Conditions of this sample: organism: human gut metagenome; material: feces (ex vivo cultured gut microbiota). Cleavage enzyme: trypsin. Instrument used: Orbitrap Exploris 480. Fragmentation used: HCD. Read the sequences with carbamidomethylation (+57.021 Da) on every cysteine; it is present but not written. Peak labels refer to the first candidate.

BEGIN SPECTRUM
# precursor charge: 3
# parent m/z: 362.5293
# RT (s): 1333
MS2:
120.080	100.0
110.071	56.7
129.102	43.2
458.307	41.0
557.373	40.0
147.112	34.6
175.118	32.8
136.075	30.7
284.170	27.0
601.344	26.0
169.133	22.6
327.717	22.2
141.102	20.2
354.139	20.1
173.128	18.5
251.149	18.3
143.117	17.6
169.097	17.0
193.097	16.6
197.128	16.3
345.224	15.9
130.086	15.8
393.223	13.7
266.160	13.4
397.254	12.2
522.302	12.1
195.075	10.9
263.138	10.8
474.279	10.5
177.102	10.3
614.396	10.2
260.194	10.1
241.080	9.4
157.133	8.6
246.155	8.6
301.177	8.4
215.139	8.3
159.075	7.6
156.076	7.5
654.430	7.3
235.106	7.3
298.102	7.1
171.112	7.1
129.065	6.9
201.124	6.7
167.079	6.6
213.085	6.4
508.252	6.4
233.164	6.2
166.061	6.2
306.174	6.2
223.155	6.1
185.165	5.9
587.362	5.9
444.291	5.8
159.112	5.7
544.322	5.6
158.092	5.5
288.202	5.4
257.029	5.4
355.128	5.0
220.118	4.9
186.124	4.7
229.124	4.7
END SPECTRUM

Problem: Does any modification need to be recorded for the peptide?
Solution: None to report.

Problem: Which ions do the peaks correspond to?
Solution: 110.07 imm(H), 120.08 imm(F), 129.10 y1-H2O, 130.09 y1-NH3, 147.11 y1, 241.08 b2-NH3, 266.16 y2-H2O, 284.17 y2, 298.10 b3-NH3, 301.18 y5²⁺, 354.14 b4-H2O, 397.25 y3, 544.32 y4, 601.34 y5

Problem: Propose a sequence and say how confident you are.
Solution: QEGGIGFIHK
How sure: confident, 99%

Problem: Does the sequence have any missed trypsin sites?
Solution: No missed sites.

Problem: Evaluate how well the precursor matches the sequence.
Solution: Taking 362.5295 as the calculated m/z, the error equals -0.4 ppm.